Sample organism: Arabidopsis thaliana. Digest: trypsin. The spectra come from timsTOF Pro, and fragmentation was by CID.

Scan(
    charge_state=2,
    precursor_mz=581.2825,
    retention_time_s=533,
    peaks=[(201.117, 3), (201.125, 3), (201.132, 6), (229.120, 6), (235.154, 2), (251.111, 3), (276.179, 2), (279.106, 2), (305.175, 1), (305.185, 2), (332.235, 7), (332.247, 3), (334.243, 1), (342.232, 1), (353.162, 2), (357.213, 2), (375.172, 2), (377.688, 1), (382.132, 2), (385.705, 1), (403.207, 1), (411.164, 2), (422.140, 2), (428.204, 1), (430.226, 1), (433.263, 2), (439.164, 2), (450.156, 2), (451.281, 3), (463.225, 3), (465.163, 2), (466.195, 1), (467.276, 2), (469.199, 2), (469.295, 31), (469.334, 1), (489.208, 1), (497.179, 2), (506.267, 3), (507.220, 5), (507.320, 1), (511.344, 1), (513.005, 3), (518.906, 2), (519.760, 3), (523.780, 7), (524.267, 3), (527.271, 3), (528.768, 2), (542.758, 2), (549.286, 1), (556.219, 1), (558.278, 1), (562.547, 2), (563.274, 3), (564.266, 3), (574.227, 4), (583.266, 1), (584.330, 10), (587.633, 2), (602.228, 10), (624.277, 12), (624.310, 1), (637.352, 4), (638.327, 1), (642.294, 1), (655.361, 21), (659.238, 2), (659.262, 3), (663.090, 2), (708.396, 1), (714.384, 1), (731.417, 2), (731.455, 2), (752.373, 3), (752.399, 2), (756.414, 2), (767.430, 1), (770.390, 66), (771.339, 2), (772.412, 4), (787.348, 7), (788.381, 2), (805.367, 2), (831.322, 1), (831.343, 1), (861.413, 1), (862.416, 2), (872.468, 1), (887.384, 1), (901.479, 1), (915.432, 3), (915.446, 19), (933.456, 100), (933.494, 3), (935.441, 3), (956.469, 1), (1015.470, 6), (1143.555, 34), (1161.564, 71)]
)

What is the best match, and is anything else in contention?
DLYDADHGKK
P(correct): 99%

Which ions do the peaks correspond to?
201.125 is a2, 229.120 is b2, 332.235 is y3, 439.164 is int(DADH), 451.281 is y4-H2O, 463.225 is int(LYDA), 469.295 is y4, 489.208 is b4-H2O, 507.220 is b4, 637.352 is y6-H2O, 655.361 is y6, 752.373 is y7-H2O, 770.390 is y7, 915.446 is y8-H2O, 933.456 is y8, 1015.470 is b9, 1161.564 is precursor